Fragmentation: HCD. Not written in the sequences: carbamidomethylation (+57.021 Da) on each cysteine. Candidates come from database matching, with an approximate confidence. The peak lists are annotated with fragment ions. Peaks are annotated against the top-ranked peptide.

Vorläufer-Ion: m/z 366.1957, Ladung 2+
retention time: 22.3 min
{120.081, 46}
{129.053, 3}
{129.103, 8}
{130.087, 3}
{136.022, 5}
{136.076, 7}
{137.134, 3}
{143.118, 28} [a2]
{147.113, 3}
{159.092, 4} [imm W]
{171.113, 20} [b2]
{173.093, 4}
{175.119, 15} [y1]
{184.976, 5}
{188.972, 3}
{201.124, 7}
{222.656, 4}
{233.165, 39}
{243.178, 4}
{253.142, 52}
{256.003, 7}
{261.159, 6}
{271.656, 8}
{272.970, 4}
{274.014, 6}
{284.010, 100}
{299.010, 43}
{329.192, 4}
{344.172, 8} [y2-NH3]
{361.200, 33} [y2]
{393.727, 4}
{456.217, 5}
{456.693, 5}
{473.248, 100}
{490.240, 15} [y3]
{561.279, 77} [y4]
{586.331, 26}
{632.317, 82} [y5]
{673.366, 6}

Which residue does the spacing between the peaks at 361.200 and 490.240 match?
Gap of 129.040 observed, consistent with residue mass 129.043 for glutamate (E).

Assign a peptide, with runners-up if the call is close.
VAAEWR
Probability: 99%

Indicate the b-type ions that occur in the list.
b2.

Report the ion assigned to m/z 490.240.
Identity of m/z 490.240: y3 - the last 3 residues (EWR), charge 1+.